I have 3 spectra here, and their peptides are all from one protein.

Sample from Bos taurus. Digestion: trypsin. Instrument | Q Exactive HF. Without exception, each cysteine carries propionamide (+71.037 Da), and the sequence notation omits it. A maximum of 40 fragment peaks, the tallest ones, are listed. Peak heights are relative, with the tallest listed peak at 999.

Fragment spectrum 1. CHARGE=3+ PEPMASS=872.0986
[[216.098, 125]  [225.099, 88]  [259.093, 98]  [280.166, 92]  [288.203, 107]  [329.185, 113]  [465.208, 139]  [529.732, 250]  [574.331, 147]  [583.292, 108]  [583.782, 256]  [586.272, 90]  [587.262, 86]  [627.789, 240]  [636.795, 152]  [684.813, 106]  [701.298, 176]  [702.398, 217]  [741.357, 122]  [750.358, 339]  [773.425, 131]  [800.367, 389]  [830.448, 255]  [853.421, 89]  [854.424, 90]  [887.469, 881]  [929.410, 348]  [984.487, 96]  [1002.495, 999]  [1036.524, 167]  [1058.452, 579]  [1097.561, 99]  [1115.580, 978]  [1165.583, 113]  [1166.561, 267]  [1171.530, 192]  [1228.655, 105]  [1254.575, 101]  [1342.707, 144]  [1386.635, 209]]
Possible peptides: {"HSQSFNVEELTNILDGGAQNTALR": 0.99}
Peak annotations:
| m/z | ion |
|---|---|
| 288.20 | y2 |
| 574.33 | y5 |
| 773.43 | y7 |
| 830.45 | y8 |
| 887.47 | y9 |
| 1002.50 | y10 |
| 1115.58 | y11 |
| 1228.66 | y12 |
| 1342.71 | y13 |
| 225.10 | b2 |
| 587.26 | b5 |
| 701.30 | b6 |
| 800.37 | b7 |
| 929.41 | b8 |
| 465.21 | b8 2+ |
| 1058.45 | b9 |
| 529.73 | b9 2+ |
| 1171.53 | b10 |
| 586.27 | b10 2+ |
| 636.80 | b11 2+ |
| 1386.64 | b12 |
| 750.36 | b13 2+ |
| 984.49 | y10-H2O |
| 1097.56 | y11-H2O |
| 1254.58 | b11-H2O |
| 627.79 | b11-H2O 2+ |
| 684.81 | b12-H2O 2+ |
| 741.36 | b13-H2O 2+ |
| 216.10 | int SQ |
| 259.09 | int EE |

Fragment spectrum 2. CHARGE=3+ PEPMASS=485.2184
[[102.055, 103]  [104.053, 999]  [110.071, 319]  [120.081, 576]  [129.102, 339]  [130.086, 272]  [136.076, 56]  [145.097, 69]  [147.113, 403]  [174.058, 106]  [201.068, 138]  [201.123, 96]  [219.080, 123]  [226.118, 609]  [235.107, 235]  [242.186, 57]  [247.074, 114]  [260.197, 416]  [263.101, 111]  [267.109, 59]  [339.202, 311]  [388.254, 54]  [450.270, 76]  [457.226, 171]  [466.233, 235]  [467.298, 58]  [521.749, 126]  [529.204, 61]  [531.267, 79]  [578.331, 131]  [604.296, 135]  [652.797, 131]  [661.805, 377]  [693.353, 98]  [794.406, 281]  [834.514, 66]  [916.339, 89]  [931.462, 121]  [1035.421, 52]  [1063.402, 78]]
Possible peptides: {"MDFEHTDNGFLK": 0.99}
Peak annotations:
| m/z | ion |
|---|---|
| 147.11 | y1 |
| 260.20 | y2 |
| 578.33 | y5 |
| 693.35 | y6 |
| 794.41 | y7 |
| 931.46 | y8 |
| 466.23 | y8 2+ |
| 604.30 | y10 2+ |
| 661.81 | y11 2+ |
| 247.07 | b2 |
| 129.10 | y1-H2O |
| 130.09 | y1-NH3 |
| 242.19 | y2-H2O |
| 457.23 | y8-H2O 2+ |
| 521.75 | y9-H2O 2+ |
| 652.80 | y11-H2O 2+ |
| 219.08 | a2 |
| 235.11 | int DF-CO |
| 263.10 | int DF |
| 267.11 | int EH |
| 529.20 | int DFEH |
| 102.06 | imm. E |
| 104.05 | imm. M |
| 110.07 | imm. H |
| 120.08 | imm. F |

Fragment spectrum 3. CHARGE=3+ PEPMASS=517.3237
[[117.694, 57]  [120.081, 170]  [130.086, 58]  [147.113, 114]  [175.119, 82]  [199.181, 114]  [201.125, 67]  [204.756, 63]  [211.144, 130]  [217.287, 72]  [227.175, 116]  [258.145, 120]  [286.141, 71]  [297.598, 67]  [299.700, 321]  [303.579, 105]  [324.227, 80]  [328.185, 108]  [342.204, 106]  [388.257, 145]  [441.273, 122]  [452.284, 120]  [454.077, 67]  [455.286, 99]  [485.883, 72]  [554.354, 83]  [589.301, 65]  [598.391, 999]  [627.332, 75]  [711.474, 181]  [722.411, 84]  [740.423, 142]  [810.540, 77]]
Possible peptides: {"VDILLGEVLPLLQK": 0.99}
Peak annotations:
| m/z | ion |
|---|---|
| 147.11 | y1 |
| 388.26 | y3 |
| 598.39 | y5 |
| 299.70 | y5 2+ |
| 711.47 | y6 |
| 810.54 | y7 |
| 328.19 | b3 |
| 441.27 | b4 |
| 554.35 | b5 |
| 740.42 | b7 |
| 130.09 | y1-NH3 |
| 258.15 | y2-NH3 |
| 722.41 | b7-H2O |
| 199.18 | int IL-CO |
| 211.14 | int LP |
| 227.18 | int IL |
| 286.14 | int GEV |
| 324.23 | int LPL |
| 342.20 | int DIL |
| 452.28 | int PLLQ |
| 455.29 | int DILL |

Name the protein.
Acyl-coenzyme A oxidase (ACOX2, A0AAA9TCA5).

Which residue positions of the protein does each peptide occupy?
HSQSFNVEELTNILDGGAQNTALR (28-51), MDFEHTDNGFLK (246-257), VDILLGEVLPLLQK (299-312).

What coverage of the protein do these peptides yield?
Coverage: 50 of 682 residues, 7%.